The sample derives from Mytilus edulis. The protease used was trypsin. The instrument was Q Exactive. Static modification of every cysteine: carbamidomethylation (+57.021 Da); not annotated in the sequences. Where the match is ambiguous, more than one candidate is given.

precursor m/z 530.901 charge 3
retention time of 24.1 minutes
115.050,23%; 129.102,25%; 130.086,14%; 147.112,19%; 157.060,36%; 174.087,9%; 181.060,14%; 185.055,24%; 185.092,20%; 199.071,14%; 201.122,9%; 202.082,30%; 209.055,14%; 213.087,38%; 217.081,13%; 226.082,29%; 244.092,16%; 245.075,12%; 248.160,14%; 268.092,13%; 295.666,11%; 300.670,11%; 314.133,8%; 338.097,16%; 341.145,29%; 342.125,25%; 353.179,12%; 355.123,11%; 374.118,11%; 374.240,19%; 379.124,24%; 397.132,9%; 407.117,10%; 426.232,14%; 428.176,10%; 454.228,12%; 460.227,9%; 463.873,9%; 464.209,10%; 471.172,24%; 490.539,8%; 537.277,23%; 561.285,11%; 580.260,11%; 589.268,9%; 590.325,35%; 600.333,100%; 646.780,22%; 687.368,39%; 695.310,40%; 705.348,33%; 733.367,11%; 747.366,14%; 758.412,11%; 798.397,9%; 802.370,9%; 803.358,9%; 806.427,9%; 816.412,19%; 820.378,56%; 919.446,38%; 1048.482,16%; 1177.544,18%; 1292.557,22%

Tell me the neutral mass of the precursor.
1589.681 Da. Working: subtract the proton mass 1.00728 from the m/z, then multiply by 3.

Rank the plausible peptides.
SNPDEEVDDGRETK, probability 99%

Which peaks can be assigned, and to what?
ion	m/z
y1	147.112
y2	248.160
y5	590.325
y5^2+	295.666
y6	705.348
y6^2+	353.179
y7	820.378
y8	919.446
y8^2+	460.227
y9	1048.482
y10^2+	589.268
y11	1292.557
y11^2+	646.780
y12^2+	695.310
y12^3+	463.873
b2	202.082
y1-H2O	129.102
y1-NH3	130.086
y7-H2O	802.370
y7-NH3	803.358
y10-H2O^2+	580.260
b2-NH3	185.055
b4-NH3	397.132
a2	174.087
internal DEE	374.118
internal PDEE	471.172
y12^3+ isotope	464.209
Probably mixed in: ENESPENIK [z=2] - b2 244.092, y3 374.240, y5 600.333, y6 687.368, y7 816.412